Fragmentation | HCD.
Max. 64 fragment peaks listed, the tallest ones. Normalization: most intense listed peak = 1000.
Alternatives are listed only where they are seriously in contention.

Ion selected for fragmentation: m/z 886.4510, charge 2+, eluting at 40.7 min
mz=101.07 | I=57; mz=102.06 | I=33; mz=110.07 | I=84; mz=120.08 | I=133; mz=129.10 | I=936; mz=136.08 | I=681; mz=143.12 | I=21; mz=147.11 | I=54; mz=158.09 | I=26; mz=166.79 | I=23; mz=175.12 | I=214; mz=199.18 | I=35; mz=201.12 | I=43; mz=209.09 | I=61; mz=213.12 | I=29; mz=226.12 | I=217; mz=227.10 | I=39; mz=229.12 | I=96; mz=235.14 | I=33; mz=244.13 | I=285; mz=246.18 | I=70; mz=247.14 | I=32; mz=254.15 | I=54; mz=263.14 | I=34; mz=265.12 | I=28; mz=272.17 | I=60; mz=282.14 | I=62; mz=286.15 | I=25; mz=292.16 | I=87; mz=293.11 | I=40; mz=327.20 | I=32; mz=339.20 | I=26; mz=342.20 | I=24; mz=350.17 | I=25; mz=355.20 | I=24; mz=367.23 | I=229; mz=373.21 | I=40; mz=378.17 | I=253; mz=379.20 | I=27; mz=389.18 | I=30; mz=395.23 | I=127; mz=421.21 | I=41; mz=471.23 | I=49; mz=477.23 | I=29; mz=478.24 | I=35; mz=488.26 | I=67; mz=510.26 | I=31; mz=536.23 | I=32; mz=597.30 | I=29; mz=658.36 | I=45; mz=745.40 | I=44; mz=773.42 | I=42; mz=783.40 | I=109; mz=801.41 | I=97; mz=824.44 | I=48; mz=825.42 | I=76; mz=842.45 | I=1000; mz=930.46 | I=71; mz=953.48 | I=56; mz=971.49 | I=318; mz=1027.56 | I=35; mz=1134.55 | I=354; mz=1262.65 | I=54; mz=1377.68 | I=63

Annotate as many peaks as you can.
{"175.12": "y1", "488.26": "y4", "658.36": "y6", "745.40": "y7", "842.45": "y8", "971.49": "y9", "1134.55": "y10", "1262.65": "y11", "1377.68": "y12", "282.14": "b3", "395.23": "b4", "510.26": "b5", "801.41": "b7", "930.46": "b8", "158.09": "y1-NH3", "286.15": "y2-NH3", "471.23": "y4-NH3", "824.44": "y8-H2O", "825.42": "y8-NH3", "953.48": "y9-H2O", "265.12": "b3-NH3", "783.40": "b7-H2O", "254.15": "a3", "367.23": "a4", "773.42": "a7", "201.12": "int ID-CO", "209.09": "int EP-H2O", "227.10": "int EP", "229.12": "int ID", "244.13": "int DK", "292.16": "int KY", "293.11": "int YE", "342.20": "int LID", "355.20": "int PSGI", "421.21": "int KYE", "536.23": "int DKYE", "101.07": "immonium Q", "102.06": "immonium E", "136.08": "immonium Y"}

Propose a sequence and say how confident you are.
(-17.03)-QGLIDKYEPSGINAQR (99%)